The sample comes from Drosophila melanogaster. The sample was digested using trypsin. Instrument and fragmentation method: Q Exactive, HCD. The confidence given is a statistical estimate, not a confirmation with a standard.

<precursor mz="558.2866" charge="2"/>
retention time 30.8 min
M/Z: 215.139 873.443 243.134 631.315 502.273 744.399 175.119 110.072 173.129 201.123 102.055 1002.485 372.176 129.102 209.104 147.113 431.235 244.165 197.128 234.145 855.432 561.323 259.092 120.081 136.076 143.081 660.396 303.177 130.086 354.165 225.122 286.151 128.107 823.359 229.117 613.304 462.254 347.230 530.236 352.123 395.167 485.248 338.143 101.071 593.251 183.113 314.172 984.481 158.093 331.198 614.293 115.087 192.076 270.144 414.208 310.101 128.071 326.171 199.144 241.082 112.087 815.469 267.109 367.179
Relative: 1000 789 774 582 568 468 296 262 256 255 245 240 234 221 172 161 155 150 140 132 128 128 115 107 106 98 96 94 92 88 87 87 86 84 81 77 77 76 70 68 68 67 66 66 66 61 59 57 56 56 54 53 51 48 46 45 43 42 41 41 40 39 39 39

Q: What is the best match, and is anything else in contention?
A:
1) LEELEAQQR [99%]

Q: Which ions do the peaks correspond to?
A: y1 175.119 | y2 303.177 | y3 431.235 | y4 502.273 | y5 631.315 | y6 744.399 | y7 873.443 | y8 1002.485 | b2 243.134 | b3 372.176 | y1-NH3 158.093 | y2-NH3 286.151 | y3-NH3 414.208 | y4-NH3 485.248 | y5-H2O 613.304 | y7-H2O 855.432 | y8-H2O 984.481 | b2-H2O 225.122 | b3-H2O 354.165 | a2 215.139 | internal EE-H2O 241.082 | internal EE 259.092 | internal LEA 314.172 | imm. Q 101.071 | imm. E 102.055 | imm. R-NH3 112.087

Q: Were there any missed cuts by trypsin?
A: Zero.

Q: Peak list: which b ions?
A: b2 and b3.

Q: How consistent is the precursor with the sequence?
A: m/z (calc) = 558.2882; error = -2.9 ppm.